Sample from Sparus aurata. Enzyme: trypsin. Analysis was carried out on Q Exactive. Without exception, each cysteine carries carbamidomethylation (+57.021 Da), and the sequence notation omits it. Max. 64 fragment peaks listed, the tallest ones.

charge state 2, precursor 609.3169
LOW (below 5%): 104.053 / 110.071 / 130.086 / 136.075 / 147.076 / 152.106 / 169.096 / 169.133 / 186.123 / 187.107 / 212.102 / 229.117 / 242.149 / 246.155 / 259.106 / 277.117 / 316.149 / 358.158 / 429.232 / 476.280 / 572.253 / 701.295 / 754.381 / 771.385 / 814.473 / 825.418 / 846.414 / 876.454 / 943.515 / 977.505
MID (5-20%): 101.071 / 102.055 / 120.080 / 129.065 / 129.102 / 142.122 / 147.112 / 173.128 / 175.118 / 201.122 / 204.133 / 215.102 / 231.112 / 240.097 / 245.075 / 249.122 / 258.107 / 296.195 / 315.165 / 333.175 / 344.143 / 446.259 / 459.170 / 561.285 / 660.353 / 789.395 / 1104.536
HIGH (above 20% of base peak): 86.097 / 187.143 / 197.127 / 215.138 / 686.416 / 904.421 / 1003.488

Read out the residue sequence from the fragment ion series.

The precursor, m/z 609.3169 with charge state 2+, has neutral mass 1216.619 Da.

y series, C-terminal residue first, counted from water plus a proton (19.018):
y1 147.112: +128.094 = K
y2 204.133: +57.021 = G
y3 333.175: +129.042 = E
y4 446.259: +113.084 = L/I
y5 561.285: +115.026 = D
y6 660.353: +99.068 = V
y7 789.395: +129.042 = E
y8 904.421: +115.026 = D
y9 1003.488: +99.067 = V
y10 1104.536: +101.048 = T
Step from the last y ion to MH+: 113.09 = L/I

b ions: N-terminus first, starting mass one proton (1.007):
b2 215.138: +214.131 = a gap (could be L/I + T, in either order)
b4 429.232: +214.094 = a gap (could be D + V, in either order)

Result: ITVDEVDLEGK, 1216.619 Da (calculated). Caveat: nothing in these steps tells L from I.

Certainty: 99%
Annotation:
  86.097 Imm-L/I
  102.055 Imm-E
  129.102 y1-H2O
  130.086 y1-NH3
  147.112 y1
  173.128 internal-TV-CO
  186.123 y2-H2O
  187.107 y2-NH3
  187.143 a2
  197.127 b2-H2O
  201.122 internal-TV
  204.133 y2
  215.102 internal-VD
  215.138 b2
  229.117 internal-EV
  245.075 internal-DE
  296.195 b3-H2O
  315.165 y3-H2O
  316.149 y3-NH3
  333.175 y3
  344.143 internal-VDE
  358.158 internal-DLE
  429.232 b4
  446.259 y4
  459.170 internal-DEVD
  561.285 y5
  660.353 y6
  771.385 y7-H2O
  789.395 y7
  904.421 y8
  1003.488 y9
  1104.536 y10